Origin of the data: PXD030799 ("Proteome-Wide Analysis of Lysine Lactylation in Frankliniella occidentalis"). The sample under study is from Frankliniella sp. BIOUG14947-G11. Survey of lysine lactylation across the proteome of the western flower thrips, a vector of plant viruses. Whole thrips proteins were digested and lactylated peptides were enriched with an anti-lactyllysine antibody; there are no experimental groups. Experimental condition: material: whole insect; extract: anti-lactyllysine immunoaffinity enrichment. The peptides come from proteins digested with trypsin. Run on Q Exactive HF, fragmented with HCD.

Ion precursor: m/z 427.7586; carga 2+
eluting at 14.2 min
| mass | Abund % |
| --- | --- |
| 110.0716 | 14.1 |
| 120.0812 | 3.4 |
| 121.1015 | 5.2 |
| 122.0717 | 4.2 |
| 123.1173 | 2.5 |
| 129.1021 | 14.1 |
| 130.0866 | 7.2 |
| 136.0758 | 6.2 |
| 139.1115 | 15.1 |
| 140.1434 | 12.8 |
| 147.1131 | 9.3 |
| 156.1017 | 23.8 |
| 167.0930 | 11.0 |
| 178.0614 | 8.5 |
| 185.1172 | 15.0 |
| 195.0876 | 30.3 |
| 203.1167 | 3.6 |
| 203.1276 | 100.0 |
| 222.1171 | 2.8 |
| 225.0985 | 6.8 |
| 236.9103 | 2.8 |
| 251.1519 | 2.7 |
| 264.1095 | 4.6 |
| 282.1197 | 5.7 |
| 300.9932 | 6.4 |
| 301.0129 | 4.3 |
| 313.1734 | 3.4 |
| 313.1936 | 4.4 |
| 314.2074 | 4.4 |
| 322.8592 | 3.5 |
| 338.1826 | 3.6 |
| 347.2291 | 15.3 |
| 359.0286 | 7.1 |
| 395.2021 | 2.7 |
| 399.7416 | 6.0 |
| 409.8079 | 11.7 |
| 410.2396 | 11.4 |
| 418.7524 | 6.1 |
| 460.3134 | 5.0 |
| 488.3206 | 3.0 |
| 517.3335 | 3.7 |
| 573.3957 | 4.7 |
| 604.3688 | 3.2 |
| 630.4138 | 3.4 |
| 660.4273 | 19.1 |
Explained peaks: b2+ 195.0876, y5+ 660.4273, y2+ 347.2291, Imm-H 110.0716, y1-H2O+ 129.1021, a2+ 167.0930, y1+ 147.1131, y1-NH3+ 130.0866, precursor-H2O++ 418.7524, b3+ 282.1197, y3+ 460.3134, y4+ 573.3957, b3-H2O+ 264.1095, int(SLL) 314.2074, int(HSL) 338.1826, b4+ 395.2021
Interpretation: GHSLLK(lac)K (confidence 0.90)
PTMs: lactylation on K6 | Monoisotopic mass: 853.5022 Da | Mass error: +0.6 ppm | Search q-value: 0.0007 | Stretches of unproven order: G1-H2